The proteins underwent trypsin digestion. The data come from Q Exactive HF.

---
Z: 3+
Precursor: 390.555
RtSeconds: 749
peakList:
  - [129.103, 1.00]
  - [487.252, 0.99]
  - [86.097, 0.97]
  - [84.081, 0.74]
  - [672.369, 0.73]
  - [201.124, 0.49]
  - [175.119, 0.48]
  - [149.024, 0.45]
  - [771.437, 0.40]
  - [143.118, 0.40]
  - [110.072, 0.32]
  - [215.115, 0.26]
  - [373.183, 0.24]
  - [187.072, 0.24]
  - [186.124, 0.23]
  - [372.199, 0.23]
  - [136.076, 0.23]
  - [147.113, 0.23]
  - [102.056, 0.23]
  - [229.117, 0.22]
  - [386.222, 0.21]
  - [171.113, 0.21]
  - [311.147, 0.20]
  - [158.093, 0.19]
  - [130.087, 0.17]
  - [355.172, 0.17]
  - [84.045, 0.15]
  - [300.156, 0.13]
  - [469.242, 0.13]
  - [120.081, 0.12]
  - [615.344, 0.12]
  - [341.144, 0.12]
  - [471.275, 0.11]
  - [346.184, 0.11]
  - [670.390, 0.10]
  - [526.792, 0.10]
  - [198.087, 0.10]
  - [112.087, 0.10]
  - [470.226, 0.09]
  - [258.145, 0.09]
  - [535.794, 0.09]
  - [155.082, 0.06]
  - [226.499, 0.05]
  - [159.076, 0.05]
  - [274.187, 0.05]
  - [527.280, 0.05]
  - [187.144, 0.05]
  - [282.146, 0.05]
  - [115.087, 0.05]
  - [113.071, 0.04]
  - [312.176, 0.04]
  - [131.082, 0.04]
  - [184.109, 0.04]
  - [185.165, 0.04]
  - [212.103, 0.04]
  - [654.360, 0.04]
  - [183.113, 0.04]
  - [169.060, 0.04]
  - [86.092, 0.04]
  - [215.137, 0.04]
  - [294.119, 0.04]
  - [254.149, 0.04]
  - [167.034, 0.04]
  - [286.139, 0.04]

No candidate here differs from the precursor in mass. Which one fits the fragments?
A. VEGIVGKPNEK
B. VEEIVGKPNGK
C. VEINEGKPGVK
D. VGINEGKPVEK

Option A: VEGIVGKPNEK. Matched ions (b and y): 10 for A, 4 for B, 4 for C and 2 for D.

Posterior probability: 0.99
Explained peaks:
| m/z | ion |
|---|---|
| 147.11 | y1 |
| 487.25 | y4 |
| 615.34 | y5 |
| 672.37 | y6 |
| 771.44 | y7 |
| 386.22 | y7²⁺ |
| 471.28 | y9²⁺ |
| 535.79 | y10²⁺ |
| 229.12 | b2 |
| 286.14 | b3 |
| 129.10 | y1-H2O |
| 130.09 | y1-NH3 |
| 469.24 | y4-H2O |
| 470.23 | y4-NH3 |
| 654.36 | y6-H2O |
| 526.79 | y10-H2O²⁺ |
| 527.28 | y10-NH3²⁺ |
| 201.12 | a2 |
| 258.15 | a3 |
| 143.12 | internal GI-CO |
| 159.08 | internal EG-CO |
| 169.06 | internal EG-H2O |
| 171.11 | internal GI |
| 184.11 | internal PN-CO |
| 186.12 | internal GK |
| 187.07 | internal EG |
| 212.10 | internal PN |
| 282.15 | internal EGI-H2O |
| 300.16 | internal EGI |
| 341.14 | internal PNE |
| 84.05 | imm. E-H2O |
| 84.08 | imm. K-NH3 |
| 86.10 | imm. L/I |
| 102.06 | imm. E |